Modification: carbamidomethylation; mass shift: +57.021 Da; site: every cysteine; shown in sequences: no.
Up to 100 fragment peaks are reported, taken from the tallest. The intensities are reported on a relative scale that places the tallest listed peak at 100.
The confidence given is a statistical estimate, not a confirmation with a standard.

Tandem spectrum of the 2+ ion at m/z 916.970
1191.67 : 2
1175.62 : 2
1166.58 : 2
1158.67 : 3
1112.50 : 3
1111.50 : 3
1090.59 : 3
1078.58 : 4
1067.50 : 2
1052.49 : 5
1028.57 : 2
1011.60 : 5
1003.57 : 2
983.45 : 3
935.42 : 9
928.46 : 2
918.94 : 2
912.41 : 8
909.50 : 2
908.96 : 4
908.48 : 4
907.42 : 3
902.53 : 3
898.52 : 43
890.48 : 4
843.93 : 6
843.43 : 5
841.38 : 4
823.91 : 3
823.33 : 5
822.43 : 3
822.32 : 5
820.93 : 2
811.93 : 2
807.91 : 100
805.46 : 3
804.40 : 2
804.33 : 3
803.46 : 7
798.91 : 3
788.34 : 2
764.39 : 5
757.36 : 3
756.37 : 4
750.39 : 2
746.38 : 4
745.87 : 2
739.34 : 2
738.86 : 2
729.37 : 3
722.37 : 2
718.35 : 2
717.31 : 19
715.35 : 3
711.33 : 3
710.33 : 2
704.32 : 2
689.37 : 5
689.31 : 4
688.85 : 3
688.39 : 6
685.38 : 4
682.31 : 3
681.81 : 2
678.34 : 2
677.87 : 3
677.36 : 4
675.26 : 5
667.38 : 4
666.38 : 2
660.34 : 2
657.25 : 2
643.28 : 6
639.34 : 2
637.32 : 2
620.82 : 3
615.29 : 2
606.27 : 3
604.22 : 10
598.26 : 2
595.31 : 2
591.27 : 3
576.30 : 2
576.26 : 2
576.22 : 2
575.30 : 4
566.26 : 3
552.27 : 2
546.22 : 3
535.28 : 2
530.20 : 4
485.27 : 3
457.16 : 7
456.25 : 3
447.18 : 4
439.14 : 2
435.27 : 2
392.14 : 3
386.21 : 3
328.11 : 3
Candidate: FAPDDEFLPLLEDALK
Confidence: 99%
Modified residues: none; Formula: C86H129N17O27; Matched intensity: 51%; Backbone bonds with an ion: 8 of 15; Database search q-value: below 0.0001; Neutral mass: 1831.925 Da; Residues the ladder does not order: P3-D5, P9-L10, E12-K16
Identified fragments: internal PDD = 328.11; internal DEF = 392.14; internal PDDE = 457.16; b5 = 546.22; y5 = 575.30; internal PDDEF = 604.22; b6-H2O = 657.25; b6 = 675.26; y6 = 688.39; internal PDDEFL = 717.31; y14-H2O++ = 798.91; y14++ = 807.91; b7 = 822.32; y15++ = 843.43; y15++ isotope = 843.93; y8 = 898.52; a8 = 907.42; b8 = 935.42; y9 = 1011.60; y10 = 1158.67
Likely also present: FSNLETGQVATIDATISLELITEASK, 3+, precursor 917.81. Ions: b5 = 591.27; y8 = 890.48; y9 = 1003.57; y10 = 1090.59

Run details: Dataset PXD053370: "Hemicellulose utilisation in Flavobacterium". Taxon: Flavobacterium sp. F52. Proteins were digested with trypsin. Measured on Orbitrap Fusion.